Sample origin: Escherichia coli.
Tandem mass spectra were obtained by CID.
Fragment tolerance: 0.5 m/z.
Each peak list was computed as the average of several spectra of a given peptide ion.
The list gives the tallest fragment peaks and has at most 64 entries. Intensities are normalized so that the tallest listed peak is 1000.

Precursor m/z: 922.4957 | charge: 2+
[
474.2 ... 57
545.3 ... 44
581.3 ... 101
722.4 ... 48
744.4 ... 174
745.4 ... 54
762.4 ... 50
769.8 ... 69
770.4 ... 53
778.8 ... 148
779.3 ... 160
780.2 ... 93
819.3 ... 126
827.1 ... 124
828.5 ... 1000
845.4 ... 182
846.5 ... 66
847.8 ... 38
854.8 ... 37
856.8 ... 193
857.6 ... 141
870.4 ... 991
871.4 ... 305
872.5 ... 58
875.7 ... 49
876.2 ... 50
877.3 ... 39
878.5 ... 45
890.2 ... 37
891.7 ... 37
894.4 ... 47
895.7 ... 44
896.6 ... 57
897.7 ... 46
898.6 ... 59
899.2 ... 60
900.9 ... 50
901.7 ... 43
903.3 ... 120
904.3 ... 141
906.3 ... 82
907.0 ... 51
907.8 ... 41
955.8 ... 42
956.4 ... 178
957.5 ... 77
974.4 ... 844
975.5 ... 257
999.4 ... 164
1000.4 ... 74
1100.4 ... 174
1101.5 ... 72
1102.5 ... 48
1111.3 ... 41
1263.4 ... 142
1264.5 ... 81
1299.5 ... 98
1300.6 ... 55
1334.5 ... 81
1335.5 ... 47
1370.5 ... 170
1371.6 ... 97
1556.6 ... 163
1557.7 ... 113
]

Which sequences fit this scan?
1. VIPSIAYTEPEVAWVGL 99%

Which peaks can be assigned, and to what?
870.4 y8
974.4 b9
871.4 y8 iso1
975.5 b9 iso1
845.4 b8
956.4 b9-H2O
1100.4 y10
744.4 b7
1370.5 b13
999.4 y9
1556.6 b14
1263.4 y11
1557.7 b14 iso1
581.3 b6
1299.5 b12
1371.6 b13 iso1
1334.5 y12
1264.5 y11 iso1
957.5 b9-H2O iso1
1000.4 y9 iso1
1101.5 y10 iso1
846.5 b8 iso1
474.2 y4
1300.6 b12 iso1
745.4 b7 iso1
1335.5 y12 iso1
545.3 y5